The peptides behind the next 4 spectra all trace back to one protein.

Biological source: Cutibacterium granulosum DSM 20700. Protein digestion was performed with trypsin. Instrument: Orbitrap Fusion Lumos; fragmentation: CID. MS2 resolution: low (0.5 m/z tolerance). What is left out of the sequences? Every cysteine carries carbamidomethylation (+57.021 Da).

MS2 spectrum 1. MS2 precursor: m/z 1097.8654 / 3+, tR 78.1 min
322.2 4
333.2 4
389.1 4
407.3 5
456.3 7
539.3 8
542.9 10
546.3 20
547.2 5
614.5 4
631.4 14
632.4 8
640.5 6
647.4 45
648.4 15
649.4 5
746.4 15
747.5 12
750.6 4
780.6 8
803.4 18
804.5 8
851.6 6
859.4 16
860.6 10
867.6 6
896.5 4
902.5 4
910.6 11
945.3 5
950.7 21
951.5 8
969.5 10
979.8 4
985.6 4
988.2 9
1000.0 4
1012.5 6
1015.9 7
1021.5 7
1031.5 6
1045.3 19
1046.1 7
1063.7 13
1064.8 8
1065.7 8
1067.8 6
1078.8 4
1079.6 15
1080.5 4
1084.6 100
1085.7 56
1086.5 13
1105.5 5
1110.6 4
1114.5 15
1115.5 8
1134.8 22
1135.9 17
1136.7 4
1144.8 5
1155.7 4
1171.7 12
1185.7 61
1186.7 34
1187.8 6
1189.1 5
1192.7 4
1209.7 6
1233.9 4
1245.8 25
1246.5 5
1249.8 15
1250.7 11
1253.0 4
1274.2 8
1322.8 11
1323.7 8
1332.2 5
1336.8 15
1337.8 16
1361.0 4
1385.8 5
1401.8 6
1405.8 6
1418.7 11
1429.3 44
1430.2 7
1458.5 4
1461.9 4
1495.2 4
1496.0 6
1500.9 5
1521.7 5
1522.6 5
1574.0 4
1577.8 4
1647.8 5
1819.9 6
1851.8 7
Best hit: GQAGGFIGDPDVMDTWATSSLTPQLVTGWQR, 0.99
Assigned peaks: [(1084.6, "y9"), (1185.7, "y10"), (1085.7, "y9 iso1"), (647.4, "y5"), (1186.7, "y10 iso1"), (546.3, "y4"), (1045.3, "b21-H2O++"), (803.4, "b9"), (1114.5, "b12"), (746.4, "y6"), (648.4, "y5 iso1"), (631.4, "b7"), (910.6, "b18++"), (542.9, "y9++"), (804.5, "b9 iso1"), (1115.5, "b12 iso1"), (1819.9, "b18"), (547.2, "y4 iso1"), (1647.8, "b16"), (1385.8, "y12"), (1574.0, "y14")]

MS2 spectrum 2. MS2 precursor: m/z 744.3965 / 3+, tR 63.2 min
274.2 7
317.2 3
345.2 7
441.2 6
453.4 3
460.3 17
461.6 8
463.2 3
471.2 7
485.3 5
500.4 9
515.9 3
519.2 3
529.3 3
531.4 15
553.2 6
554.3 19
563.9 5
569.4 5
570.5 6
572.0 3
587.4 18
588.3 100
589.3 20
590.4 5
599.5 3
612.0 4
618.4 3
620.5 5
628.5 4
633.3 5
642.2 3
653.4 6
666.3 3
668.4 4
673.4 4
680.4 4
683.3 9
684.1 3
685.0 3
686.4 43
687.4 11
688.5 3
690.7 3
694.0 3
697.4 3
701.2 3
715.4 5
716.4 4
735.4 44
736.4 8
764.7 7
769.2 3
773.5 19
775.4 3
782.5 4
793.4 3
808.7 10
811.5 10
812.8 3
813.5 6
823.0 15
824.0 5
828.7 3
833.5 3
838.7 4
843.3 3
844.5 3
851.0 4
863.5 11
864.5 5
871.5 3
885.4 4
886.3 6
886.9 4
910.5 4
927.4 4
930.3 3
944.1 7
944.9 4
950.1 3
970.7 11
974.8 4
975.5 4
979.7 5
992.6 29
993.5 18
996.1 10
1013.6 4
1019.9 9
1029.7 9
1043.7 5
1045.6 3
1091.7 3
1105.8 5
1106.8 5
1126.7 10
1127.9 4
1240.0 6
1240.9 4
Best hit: SKGNTVVPTEIIEQFGADAVR, 0.99
Assigned peaks: [(588.3, "y6"), (735.4, "y7"), (686.4, "b7"), (992.6, "y9"), (589.3, "y6 iso1"), (773.5, "y14++"), (993.5, "y9 iso1"), (587.4, "b6"), (460.3, "y4"), (531.4, "y5"), (863.5, "y8"), (970.7, "b19-H2O++"), (687.4, "b7 iso1"), (1126.7, "b11"), (736.4, "y7 iso1"), (274.2, "y2"), (563.9, "b11++"), (569.4, "b6-H2O"), (864.5, "y8 iso1"), (1127.9, "b11 iso1"), (851.0, "b16++"), (1013.6, "b10"), (668.4, "b7-H2O"), (685.0, "b13++")]

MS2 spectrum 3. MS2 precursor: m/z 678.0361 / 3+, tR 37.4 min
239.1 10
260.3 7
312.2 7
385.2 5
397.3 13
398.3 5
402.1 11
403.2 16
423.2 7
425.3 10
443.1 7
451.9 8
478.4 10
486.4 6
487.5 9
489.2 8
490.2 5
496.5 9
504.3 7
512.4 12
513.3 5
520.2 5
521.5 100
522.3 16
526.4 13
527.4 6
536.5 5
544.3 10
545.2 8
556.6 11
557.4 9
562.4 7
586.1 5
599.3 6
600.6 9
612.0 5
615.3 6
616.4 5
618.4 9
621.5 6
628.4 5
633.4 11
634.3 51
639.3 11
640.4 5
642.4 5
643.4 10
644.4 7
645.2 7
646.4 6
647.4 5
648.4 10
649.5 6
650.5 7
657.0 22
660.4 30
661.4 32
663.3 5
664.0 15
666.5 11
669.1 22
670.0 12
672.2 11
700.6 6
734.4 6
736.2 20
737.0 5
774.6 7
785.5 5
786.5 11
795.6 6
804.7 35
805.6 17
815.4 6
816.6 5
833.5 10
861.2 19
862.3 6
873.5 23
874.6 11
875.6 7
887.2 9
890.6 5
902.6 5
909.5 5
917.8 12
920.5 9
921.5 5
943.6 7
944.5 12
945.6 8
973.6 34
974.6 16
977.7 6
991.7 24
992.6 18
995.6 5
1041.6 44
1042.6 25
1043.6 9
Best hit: TPILHATVSAPASM(+15.99)IEHLK, 0.99
Assigned peaks: [(521.5, "y9++"), (1041.6, "y9"), (804.7, "y15++"), (973.6, "b10-H2O"), (1042.6, "y9 iso1"), (991.7, "b10"), (873.5, "y7"), (736.2, "y14++"), (861.2, "y16++"), (992.6, "b10 iso1"), (974.6, "b10-H2O iso1"), (397.3, "y3"), (526.4, "y4"), (917.8, "y17++"), (944.5, "y8"), (874.6, "y7 iso1"), (672.2, "parent-H2O+++"), (786.5, "y6"), (639.3, "y5"), (633.4, "b6"), (425.3, "b4"), (833.5, "b8"), (487.5, "b10-H2O++"), (887.2, "b17++"), (920.5, "b9"), (496.5, "b10++"), (600.6, "y11++"), (945.6, "y8 iso1"), (451.9, "b9-H2O++"), (312.2, "b3"), (562.4, "b5"), (260.3, "y2"), (943.6, "b18++"), (700.6, "y13++"), (527.4, "y4 iso1"), (734.4, "b7"), (640.4, "y5 iso1"), (398.3, "y3 iso1"), (921.5, "b9 iso1"), (902.6, "b9-H2O")]

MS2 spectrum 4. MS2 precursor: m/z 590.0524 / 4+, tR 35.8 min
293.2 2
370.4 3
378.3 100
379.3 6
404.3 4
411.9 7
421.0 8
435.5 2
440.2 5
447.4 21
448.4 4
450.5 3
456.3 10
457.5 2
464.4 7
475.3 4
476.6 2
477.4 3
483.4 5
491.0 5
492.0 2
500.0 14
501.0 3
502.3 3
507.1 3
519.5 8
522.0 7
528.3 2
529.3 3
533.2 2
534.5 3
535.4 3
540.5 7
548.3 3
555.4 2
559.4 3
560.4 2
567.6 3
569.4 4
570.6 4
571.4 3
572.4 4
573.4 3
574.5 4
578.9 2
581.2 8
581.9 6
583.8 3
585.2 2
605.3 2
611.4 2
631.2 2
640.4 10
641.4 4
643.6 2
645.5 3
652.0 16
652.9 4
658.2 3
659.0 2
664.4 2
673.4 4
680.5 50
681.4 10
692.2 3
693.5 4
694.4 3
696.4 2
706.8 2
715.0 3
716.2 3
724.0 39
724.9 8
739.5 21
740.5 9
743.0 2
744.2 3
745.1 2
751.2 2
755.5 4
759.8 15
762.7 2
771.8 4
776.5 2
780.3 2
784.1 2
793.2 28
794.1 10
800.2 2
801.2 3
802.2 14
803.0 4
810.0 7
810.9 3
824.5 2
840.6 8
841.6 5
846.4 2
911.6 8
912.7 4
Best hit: KLVVEAVTASGEMDGDPRPTER, 0.99
Assigned peaks: [(378.3, "y6++"), (680.5, "y12++"), (724.0, "y13++"), (793.2, "b16-H2O++"), (739.5, "b7"), (652.0, "y11++ or b19+++"), (759.8, "y14++"), (802.2, "b16++"), (500.0, "b10++"), (640.4, "b6 or y5-H2O"), (456.3, "b9++"), (740.5, "b7 iso1"), (840.6, "b8"), (911.6, "b9"), (841.6, "b8 iso1"), (755.5, "y6"), (912.7, "b9 iso1"), (569.4, "b5"), (502.3, "y4")]

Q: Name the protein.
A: Valine--tRNA ligase (valS, A0A9X5LTV8).

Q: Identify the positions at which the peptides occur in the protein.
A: KLVVEAVTASGEMDGDPRPTER (363-384), GQAGGFIGDPDVMDTWATSSLTPQLVTGWQR (503-533), SKGNTVVPTEIIEQFGADAVR (594-614), TPILHATVSAPASMIEHLK (808-826).

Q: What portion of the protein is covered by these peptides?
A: They cover 93 of 864 residues (11%).